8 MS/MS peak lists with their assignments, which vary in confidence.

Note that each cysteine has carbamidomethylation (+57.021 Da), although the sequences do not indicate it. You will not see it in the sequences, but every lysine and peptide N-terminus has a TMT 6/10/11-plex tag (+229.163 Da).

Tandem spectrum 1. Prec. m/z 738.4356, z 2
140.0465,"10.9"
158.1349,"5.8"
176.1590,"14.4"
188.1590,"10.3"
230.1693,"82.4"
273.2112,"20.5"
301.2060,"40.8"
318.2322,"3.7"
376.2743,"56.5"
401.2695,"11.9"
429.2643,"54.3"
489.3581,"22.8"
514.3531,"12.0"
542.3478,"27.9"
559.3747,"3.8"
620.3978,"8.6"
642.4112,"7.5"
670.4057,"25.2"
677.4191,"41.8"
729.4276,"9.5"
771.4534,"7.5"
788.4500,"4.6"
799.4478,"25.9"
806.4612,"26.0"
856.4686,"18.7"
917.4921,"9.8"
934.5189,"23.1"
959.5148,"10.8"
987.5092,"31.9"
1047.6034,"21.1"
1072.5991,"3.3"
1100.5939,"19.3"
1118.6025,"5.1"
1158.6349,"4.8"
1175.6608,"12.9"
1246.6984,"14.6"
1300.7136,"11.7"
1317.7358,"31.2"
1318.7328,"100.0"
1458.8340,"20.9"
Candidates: {"AQLQEGMIK": 0.99}
Mods: only the fixed ones | Chemical formula: C59[13C]8H116N14[15N]2O18S | Mass error: -1.1 ppm | Bonds covered: 8 of 8 | Order not fixed by the main ion series: none
Fragment annotation:
140.0465,"10.9" ?
158.1349,"5.8" ?
176.1590,"14.4" ?
188.1590,"10.3" ?
230.1693,"82.4" tag ion
273.2112,"20.5" a1
301.2060,"40.8" b1
318.2322,"3.7" ?
376.2743,"56.5" y1
401.2695,"11.9" a2
429.2643,"54.3" b2
489.3581,"22.8" y2
514.3531,"12.0" a3
542.3478,"27.9" b3
559.3747,"3.8" ?
620.3978,"8.6" y3
642.4112,"7.5" a4
670.4057,"25.2" b4
677.4191,"41.8" y4
729.4276,"9.5" p-H2O++
771.4534,"7.5" a5
788.4500,"4.6" y5-H2O
799.4478,"25.9" b5
806.4612,"26.0" y5
856.4686,"18.7" b6
917.4921,"9.8" y6-NH3
934.5189,"23.1" y6
959.5148,"10.8" a7
987.5092,"31.9" b7
1047.6034,"21.1" y7
1072.5991,"3.3" a8
1100.5939,"19.3" b8
1118.6025,"5.1" ?
1158.6349,"4.8" y8-NH3
1175.6608,"12.9" y8
1246.6984,"14.6" ?
1300.7136,"11.7" ?
1317.7358,"31.2" ?
1318.7328,"100.0" ?
1458.8340,"20.9" ?

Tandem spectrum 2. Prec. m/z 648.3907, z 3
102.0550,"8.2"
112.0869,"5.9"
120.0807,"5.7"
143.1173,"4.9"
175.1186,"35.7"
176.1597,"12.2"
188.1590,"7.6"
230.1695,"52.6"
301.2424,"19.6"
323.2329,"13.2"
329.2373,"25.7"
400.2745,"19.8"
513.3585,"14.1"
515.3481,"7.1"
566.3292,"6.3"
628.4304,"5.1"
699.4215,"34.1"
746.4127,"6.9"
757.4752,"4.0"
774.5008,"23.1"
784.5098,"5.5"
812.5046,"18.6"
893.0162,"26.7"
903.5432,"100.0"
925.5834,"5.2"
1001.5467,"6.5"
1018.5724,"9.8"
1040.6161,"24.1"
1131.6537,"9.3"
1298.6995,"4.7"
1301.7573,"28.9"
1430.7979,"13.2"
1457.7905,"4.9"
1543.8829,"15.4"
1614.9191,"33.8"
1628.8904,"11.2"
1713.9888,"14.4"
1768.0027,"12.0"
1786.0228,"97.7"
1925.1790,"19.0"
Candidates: {"VALEGILDEEIKR": 0.99}
Mods: only the fixed ones | Chemical formula: C81[13C]8H153N19[15N]2O26 | Mass error: -0.1 ppm | Bonds covered: 11 of 12 | Order not fixed by the main ion series: I11-K12
Fragment annotation:
102.0550,"8.2" imm(E)
112.0869,"5.9" imm(R-NH3)
120.0807,"5.7" ?
143.1173,"4.9" ?
175.1186,"35.7" y1
176.1597,"12.2" ?
188.1590,"7.6" ?
230.1695,"52.6" tag ion
301.2424,"19.6" a1
323.2329,"13.2" y3++
329.2373,"25.7" b1
400.2745,"19.8" b2
513.3585,"14.1" b3
515.3481,"7.1" y2-NH3
566.3292,"6.3" y7++
628.4304,"5.1" y3-NH3
699.4215,"34.1" b5
746.4127,"6.9" ?
757.4752,"4.0" y4-NH3
774.5008,"23.1" y4
784.5098,"5.5" a6
812.5046,"18.6" b6
893.0162,"26.7" ?
903.5432,"100.0" y5
925.5834,"5.2" b7
1001.5467,"6.5" y6-NH3
1018.5724,"9.8" y6
1040.6161,"24.1" b8
1131.6537,"9.3" y7
1298.6995,"4.7" b10
1301.7573,"28.9" y9
1430.7979,"13.2" y10
1457.7905,"4.9" ?
1543.8829,"15.4" y11
1614.9191,"33.8" y12
1628.8904,"11.2" ?
1713.9888,"14.4" ?
1768.0027,"12.0" ?
1786.0228,"97.7" ?
1925.1790,"19.0" ?

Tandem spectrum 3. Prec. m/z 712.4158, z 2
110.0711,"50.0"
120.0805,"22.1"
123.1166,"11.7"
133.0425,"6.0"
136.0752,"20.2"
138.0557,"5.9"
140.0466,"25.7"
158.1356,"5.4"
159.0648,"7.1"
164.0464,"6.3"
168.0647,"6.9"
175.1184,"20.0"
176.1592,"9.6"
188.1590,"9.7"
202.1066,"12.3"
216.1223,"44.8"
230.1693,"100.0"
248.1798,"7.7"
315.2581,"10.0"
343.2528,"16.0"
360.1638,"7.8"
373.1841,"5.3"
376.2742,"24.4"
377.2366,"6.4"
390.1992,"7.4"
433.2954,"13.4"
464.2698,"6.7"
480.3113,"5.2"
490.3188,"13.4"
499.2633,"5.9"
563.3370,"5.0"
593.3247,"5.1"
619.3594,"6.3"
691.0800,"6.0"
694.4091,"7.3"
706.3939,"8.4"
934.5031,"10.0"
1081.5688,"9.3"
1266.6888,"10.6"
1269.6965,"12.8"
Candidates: {"IFIDSNEK": 0.75, "something else": 0.25}
Fragment annotation:
110.0711,"50.0" ?
120.0805,"22.1" imm(F)
123.1166,"11.7" ?
133.0425,"6.0" ?
136.0752,"20.2" ?
138.0557,"5.9" ?
140.0466,"25.7" ?
158.1356,"5.4" ?
159.0648,"7.1" ?
164.0464,"6.3" ?
168.0647,"6.9" ?
175.1184,"20.0" ?
176.1592,"9.6" ?
188.1590,"9.7" ?
202.1066,"12.3" ?
216.1223,"44.8" ?
230.1693,"100.0" tag ion
248.1798,"7.7" ?
315.2581,"10.0" a1
343.2528,"16.0" b1
360.1638,"7.8" ?
373.1841,"5.3" ?
376.2742,"24.4" y1
377.2366,"6.4" ?
390.1992,"7.4" ?
433.2954,"13.4" ?
464.2698,"6.7" ?
480.3113,"5.2" ?
490.3188,"13.4" b2
499.2633,"5.9" ?
563.3370,"5.0" ?
593.3247,"5.1" ?
619.3594,"6.3" y3
691.0800,"6.0" ?
694.4091,"7.3" ?
706.3939,"8.4" y4
934.5031,"10.0" y6
1081.5688,"9.3" y7
1266.6888,"10.6" ?
1269.6965,"12.8" ?

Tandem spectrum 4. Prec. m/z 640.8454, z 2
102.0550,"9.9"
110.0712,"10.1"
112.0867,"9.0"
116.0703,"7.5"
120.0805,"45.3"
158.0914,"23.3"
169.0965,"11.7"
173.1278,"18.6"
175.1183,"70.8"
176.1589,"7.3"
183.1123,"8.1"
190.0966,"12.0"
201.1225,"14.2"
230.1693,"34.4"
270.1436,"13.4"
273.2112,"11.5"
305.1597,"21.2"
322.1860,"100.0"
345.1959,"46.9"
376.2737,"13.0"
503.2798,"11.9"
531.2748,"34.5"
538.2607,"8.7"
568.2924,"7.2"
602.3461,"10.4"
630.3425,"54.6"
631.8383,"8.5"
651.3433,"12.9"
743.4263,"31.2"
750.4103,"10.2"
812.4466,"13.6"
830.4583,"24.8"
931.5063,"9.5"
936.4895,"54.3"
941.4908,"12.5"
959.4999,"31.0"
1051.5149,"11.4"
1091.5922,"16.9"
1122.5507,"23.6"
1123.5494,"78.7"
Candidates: {"DWVLSEFR": 0.99}
Mods: only the fixed ones | Chemical formula: C57[13C]4H90N13[15N]O16 | Mass error: -0.1 ppm | Bonds covered: 7 of 7 | Order not fixed by the main ion series: none
Fragment annotation:
102.0550,"9.9" imm(E)
110.0712,"10.1" ?
112.0867,"9.0" imm(R-NH3)
116.0703,"7.5" ?
120.0805,"45.3" imm(F)
158.0914,"23.3" y1-NH3
169.0965,"11.7" ?
173.1278,"18.6" int LS-CO
175.1183,"70.8" y1
176.1589,"7.3" ?
183.1123,"8.1" int LS-H2O
190.0966,"12.0" ?
201.1225,"14.2" int LS
230.1693,"34.4" tag ion
270.1436,"13.4" ?
273.2112,"11.5" ?
305.1597,"21.2" y2-NH3
322.1860,"100.0" y2
345.1959,"46.9" b1
376.2737,"13.0" ?
503.2798,"11.9" a2
531.2748,"34.5" b2
538.2607,"8.7" y4
568.2924,"7.2" ?
602.3461,"10.4" a3
630.3425,"54.6" b3
631.8383,"8.5" p-H2O++
651.3433,"12.9" y5
743.4263,"31.2" b4
750.4103,"10.2" y6
812.4466,"13.6" b5-H2O
830.4583,"24.8" b5
931.5063,"9.5" a6
936.4895,"54.3" y7
941.4908,"12.5" b6-H2O
959.4999,"31.0" b6
1051.5149,"11.4" ?
1091.5922,"16.9" ?
1122.5507,"23.6" ?
1123.5494,"78.7" ?

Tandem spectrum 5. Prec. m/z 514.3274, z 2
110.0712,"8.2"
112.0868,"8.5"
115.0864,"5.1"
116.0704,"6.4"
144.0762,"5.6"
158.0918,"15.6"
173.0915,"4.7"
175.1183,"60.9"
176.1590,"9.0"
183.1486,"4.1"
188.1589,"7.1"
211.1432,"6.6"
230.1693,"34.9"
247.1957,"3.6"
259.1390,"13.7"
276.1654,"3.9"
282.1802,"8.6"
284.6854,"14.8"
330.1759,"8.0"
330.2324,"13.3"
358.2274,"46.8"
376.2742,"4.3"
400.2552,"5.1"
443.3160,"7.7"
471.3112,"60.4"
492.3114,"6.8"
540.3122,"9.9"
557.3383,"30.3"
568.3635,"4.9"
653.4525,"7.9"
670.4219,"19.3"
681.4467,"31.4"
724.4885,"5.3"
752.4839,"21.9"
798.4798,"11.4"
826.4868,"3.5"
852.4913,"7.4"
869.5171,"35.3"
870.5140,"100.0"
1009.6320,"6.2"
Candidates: {"QLPLATR": 0.99}
Mods: only the fixed ones | Chemical formula: C43[13C]4H83N12[15N]O12 | Mass error: +1.3 ppm | Bonds covered: 6 of 6 | Order not fixed by the main ion series: none
Fragment annotation:
110.0712,"8.2" ?
112.0868,"8.5" imm(R-NH3)
115.0864,"5.1" ?
116.0704,"6.4" ?
144.0762,"5.6" ?
158.0918,"15.6" y1-NH3
173.0915,"4.7" int AT
175.1183,"60.9" y1
176.1590,"9.0" ?
183.1486,"4.1" int LP-CO
188.1589,"7.1" ?
211.1432,"6.6" int LP
230.1693,"34.9" tag ion
247.1957,"3.6" ?
259.1390,"13.7" y2-NH3
276.1654,"3.9" y2
282.1802,"8.6" int PLA
284.6854,"14.8" ?
330.1759,"8.0" y3-NH3
330.2324,"13.3" a1
358.2274,"46.8" b1
376.2742,"4.3" ?
400.2552,"5.1" ?
443.3160,"7.7" a2
471.3112,"60.4" b2
492.3114,"6.8" ?
540.3122,"9.9" y5-NH3
557.3383,"30.3" y5
568.3635,"4.9" b3
653.4525,"7.9" a4
670.4219,"19.3" y6
681.4467,"31.4" b4
724.4885,"5.3" a5
752.4839,"21.9" b5
798.4798,"11.4" ?
826.4868,"3.5" ?
852.4913,"7.4" ?
869.5171,"35.3" ?
870.5140,"100.0" ?
1009.6320,"6.2" ?

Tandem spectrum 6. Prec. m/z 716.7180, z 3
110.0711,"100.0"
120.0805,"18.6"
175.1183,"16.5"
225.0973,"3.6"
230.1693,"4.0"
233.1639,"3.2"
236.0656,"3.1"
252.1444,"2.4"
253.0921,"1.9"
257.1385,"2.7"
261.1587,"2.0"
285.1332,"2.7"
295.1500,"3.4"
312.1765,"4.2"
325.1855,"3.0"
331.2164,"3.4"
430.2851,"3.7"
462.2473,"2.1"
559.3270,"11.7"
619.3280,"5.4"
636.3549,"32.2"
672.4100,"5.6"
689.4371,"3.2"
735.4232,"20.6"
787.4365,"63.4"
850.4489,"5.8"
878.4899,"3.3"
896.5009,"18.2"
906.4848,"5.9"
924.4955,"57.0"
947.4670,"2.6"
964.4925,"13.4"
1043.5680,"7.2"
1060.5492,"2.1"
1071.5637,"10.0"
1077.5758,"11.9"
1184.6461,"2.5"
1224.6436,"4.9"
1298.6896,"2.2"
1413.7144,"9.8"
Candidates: {"TVELDHFLNDVPVQHR": 0.99}
Mods: only the fixed ones | Chemical formula: C93[13C]4H151N26[15N]O28 | Mass error: -0.2 ppm | Bonds covered: 13 of 15 | Order not fixed by the main ion series: P12-Q14
Fragment annotation:
110.0711,"100.0" imm(H)
120.0805,"18.6" imm(F)
175.1183,"16.5" y1
225.0973,"3.6" int DH-CO
230.1693,"4.0" tag ion
233.1639,"3.2" int FL-CO
236.0656,"3.1" ?
252.1444,"2.4" ?
253.0921,"1.9" int DH
257.1385,"2.7" int HF-CO
261.1587,"2.0" int FL
285.1332,"2.7" int HF
295.1500,"3.4" y2-NH3
312.1765,"4.2" y2
325.1855,"3.0" int PVQ
331.2164,"3.4" b1
430.2851,"3.7" b2
462.2473,"2.1" int PVQH
559.3270,"11.7" b3
619.3280,"5.4" y5-NH3
636.3549,"32.2" y5
672.4100,"5.6" b4
689.4371,"3.2" ?
735.4232,"20.6" y6
787.4365,"63.4" b5
850.4489,"5.8" y7
878.4899,"3.3" ?
896.5009,"18.2" a6
906.4848,"5.9" b6-H2O
924.4955,"57.0" b6
947.4670,"2.6" y8-NH3
964.4925,"13.4" y8
1043.5680,"7.2" a7
1060.5492,"2.1" y9-NH3
1071.5637,"10.0" b7
1077.5758,"11.9" y9
1184.6461,"2.5" b8
1224.6436,"4.9" y10
1298.6896,"2.2" b9
1413.7144,"9.8" b10

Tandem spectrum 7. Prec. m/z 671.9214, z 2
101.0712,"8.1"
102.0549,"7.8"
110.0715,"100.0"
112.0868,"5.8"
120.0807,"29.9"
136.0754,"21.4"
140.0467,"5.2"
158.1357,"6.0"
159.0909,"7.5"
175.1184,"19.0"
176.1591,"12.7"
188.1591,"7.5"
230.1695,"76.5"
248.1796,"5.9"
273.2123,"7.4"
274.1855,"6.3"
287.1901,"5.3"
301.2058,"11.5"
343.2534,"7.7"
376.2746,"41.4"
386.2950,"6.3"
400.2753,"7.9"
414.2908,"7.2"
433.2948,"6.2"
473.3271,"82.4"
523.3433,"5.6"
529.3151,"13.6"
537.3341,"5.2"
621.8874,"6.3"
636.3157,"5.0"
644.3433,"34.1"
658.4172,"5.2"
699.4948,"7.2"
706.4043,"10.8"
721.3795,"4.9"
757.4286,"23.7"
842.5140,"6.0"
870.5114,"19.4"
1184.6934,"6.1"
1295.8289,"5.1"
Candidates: {"AIDDLIPK": 0.99}
Mods: only the fixed ones | Chemical formula: C56[13C]8H109N11[15N]2O17 | Mass error: +0.7 ppm | Bonds covered: 7 of 7 | Order not fixed by the main ion series: none
Fragment annotation:
101.0712,"8.1" ?
102.0549,"7.8" ?
110.0715,"100.0" ?
112.0868,"5.8" ?
120.0807,"29.9" ?
136.0754,"21.4" ?
140.0467,"5.2" ?
158.1357,"6.0" ?
159.0909,"7.5" ?
175.1184,"19.0" ?
176.1591,"12.7" ?
188.1591,"7.5" ?
230.1695,"76.5" tag ion
248.1796,"5.9" ?
273.2123,"7.4" a1
274.1855,"6.3" ?
287.1901,"5.3" ?
301.2058,"11.5" b1
343.2534,"7.7" ?
376.2746,"41.4" y1
386.2950,"6.3" a2
400.2753,"7.9" ?
414.2908,"7.2" b2
433.2948,"6.2" ?
473.3271,"82.4" y2
523.3433,"5.6" ?
529.3151,"13.6" b3
537.3341,"5.2" ?
621.8874,"6.3" ?
636.3157,"5.0" ?
644.3433,"34.1" b4
658.4172,"5.2" ?
699.4948,"7.2" y4
706.4043,"10.8" ?
721.3795,"4.9" ?
757.4286,"23.7" b5
842.5140,"6.0" a6
870.5114,"19.4" b6
1184.6934,"6.1" ?
1295.8289,"5.1" ?

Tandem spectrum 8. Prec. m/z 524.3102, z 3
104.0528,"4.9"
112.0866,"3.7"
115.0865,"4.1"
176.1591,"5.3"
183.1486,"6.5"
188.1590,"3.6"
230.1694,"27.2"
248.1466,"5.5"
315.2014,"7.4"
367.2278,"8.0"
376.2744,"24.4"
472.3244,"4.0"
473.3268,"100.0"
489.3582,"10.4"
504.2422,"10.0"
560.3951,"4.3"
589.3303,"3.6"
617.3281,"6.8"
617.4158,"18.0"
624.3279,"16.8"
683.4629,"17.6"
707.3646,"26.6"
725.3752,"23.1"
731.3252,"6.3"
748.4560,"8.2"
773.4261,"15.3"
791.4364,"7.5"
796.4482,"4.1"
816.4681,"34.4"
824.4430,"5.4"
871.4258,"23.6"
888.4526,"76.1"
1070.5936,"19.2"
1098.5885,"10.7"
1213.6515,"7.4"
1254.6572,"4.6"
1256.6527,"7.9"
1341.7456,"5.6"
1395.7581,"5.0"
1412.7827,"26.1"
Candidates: {"CNLRDPIPK": 0.99}
Mods: only the fixed ones | Chemical formula: C63[13C]8H121N17[15N]2O18S | Mass error: +1.3 ppm | Bonds covered: 6 of 8 | Order not fixed by the main ion series: C1-N2, P6-I7
Fragment annotation:
104.0528,"4.9" ?
112.0866,"3.7" imm(R-NH3)
115.0865,"4.1" ?
176.1591,"5.3" ?
183.1486,"6.5" ?
188.1590,"3.6" ?
230.1694,"27.2" tag ion
248.1466,"5.5" ?
315.2014,"7.4" ?
367.2278,"8.0" ?
376.2744,"24.4" y1
472.3244,"4.0" ?
473.3268,"100.0" y2
489.3582,"10.4" ?
504.2422,"10.0" b2
560.3951,"4.3" ?
589.3303,"3.6" a3
617.3281,"6.8" b3
617.4158,"18.0" ?
624.3279,"16.8" ?
683.4629,"17.6" y4
707.3646,"26.6" ?
725.3752,"23.1" ?
731.3252,"6.3" ?
748.4560,"8.2" ?
773.4261,"15.3" b4
791.4364,"7.5" ?
796.4482,"4.1" ?
816.4681,"34.4" ?
824.4430,"5.4" ?
871.4258,"23.6" b5-NH3
888.4526,"76.1" b5
1070.5936,"19.2" a7
1098.5885,"10.7" b7
1213.6515,"7.4" ?
1254.6572,"4.6" ?
1256.6527,"7.9" ?
1341.7456,"5.6" ?
1395.7581,"5.0" ?
1412.7827,"26.1" ?

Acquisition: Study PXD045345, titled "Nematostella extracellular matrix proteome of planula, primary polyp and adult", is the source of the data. The sample was taken from Nematostella vectensis. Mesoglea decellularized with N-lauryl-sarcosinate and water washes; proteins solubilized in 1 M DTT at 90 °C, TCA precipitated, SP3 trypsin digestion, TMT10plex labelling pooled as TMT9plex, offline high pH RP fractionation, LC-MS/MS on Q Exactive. Protease for the digest: trypsin. Recorded on Q Exactive.